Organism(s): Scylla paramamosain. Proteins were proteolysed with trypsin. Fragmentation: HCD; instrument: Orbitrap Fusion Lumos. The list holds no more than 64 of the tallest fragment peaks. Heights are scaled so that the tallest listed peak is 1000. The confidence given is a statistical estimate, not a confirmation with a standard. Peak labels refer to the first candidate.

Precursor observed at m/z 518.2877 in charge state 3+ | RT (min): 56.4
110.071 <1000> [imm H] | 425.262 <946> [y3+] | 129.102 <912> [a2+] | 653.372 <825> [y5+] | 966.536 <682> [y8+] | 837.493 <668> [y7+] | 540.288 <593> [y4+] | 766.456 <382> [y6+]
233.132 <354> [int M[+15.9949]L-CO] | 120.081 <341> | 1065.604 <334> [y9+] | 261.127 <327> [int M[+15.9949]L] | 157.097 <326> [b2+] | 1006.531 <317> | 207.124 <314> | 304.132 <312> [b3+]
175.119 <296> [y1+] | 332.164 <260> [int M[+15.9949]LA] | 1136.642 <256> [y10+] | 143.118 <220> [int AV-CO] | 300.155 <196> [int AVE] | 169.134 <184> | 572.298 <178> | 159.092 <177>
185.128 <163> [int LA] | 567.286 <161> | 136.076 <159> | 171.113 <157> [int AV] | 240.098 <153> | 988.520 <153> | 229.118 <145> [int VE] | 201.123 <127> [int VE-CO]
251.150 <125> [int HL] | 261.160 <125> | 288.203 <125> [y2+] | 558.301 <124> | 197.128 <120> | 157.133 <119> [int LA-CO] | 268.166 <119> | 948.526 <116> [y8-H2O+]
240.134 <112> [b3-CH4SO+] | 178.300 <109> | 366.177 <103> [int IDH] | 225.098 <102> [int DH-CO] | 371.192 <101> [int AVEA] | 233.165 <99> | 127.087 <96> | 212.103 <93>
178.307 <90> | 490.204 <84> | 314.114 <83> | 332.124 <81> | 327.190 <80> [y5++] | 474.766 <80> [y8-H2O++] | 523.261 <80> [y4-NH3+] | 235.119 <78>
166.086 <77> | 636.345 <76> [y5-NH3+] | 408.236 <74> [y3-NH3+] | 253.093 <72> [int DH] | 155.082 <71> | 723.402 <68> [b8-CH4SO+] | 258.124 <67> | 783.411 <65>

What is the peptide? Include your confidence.
GVM[+15.9949]LAVEAIIDHLR, probability 0.99

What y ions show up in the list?
y1, y2, y3, y4, y5, y6, y7, y8, y9 and y10.

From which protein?
Heat shock protein 60 (O3P69_005187, A0AAW0UB63), residues 195 to 208; number of other genes with the same peptide: 1.

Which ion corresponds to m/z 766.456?
The peak at m/z 766.456 comes from y6+, that is, the last 6 residues (IIDHLR), charge 1+.

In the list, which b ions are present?
b2 and b3.